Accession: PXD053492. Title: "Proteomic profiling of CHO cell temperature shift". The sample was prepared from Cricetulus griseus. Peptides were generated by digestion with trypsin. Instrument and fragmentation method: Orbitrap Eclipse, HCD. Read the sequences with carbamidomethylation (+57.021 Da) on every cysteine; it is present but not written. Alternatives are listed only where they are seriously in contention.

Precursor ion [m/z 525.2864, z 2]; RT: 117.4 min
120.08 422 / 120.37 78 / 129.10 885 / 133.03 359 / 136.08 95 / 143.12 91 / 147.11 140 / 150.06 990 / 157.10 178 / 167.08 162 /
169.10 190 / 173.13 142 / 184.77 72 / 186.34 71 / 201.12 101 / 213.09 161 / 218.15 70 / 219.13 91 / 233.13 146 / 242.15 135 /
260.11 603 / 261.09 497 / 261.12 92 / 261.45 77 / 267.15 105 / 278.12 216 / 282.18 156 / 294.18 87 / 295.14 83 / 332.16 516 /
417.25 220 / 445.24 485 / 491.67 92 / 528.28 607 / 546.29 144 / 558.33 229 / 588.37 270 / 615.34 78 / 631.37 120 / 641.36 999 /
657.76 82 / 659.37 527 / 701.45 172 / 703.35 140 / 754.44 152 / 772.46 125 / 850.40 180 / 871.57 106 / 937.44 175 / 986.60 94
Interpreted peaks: imm Y = 136.08; y(1) = 150.06; y(2)-18 = 260.11; y(2)-17 = 261.09; y(2) = 278.12; b(3) = 282.18; internal PAY = 332.16; a(4) = 417.25; b(4) = 445.24; internal PAYLT = 546.29; b(5) = 558.33; b(6)-18 = 641.36; b(6) = 659.37; b(7)-18 = 754.44; b(7) = 772.46
Likeliest peptide: LPAYLTIQM, high, 99%
Calculated mass: 1048.5627 Da | Error: -4.2 ppm | Matched intensity: 50% | Backbone bonds with an ion: 6 of 8 | Neutral mass: 1048.558 Da